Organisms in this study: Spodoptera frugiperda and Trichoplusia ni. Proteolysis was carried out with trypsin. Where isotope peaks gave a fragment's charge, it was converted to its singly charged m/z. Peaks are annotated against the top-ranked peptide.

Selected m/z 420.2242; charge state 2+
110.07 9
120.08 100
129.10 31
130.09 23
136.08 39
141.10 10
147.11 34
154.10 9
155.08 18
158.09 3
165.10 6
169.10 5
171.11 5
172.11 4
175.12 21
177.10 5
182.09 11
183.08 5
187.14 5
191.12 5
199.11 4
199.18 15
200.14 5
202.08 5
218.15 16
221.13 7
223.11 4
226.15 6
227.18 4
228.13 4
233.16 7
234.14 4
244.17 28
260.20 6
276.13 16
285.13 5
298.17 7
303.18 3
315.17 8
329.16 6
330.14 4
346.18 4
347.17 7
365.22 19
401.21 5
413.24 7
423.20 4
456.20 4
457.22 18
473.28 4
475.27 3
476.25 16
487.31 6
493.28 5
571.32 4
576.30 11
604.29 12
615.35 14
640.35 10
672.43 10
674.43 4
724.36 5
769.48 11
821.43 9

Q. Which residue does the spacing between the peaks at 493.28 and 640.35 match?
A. The spacing of 147.07 matches phenylalanine (F), whose residue mass is 147.07.

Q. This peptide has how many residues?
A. It has 7 residues.

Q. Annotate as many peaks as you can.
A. 147.11 y_1, 218.15 y_2, 365.22 y_3, 493.28 y_4, 640.35 y_5, 347.17 b_3, 129.10 y_1-H2O, 130.09 y_1-NH3, 200.14 y_2-H2O, 475.27 y_4-H2O, 476.25 y_4-NH3, 182.09 b_2-H2O, 183.08 b_2-NH3, 329.16 b_3-H2O, 330.14 b_3-NH3, 457.22 b_4-H2O, 604.29 b_5-H2O, 172.11 a_2, 276.13 internal FQ, 423.20 internal FQF, 120.08 imm. F

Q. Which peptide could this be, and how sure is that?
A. QAFQFAK (0.99)

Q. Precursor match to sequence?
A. Calculated m/z: 420.2241; error: +0.1 ppm.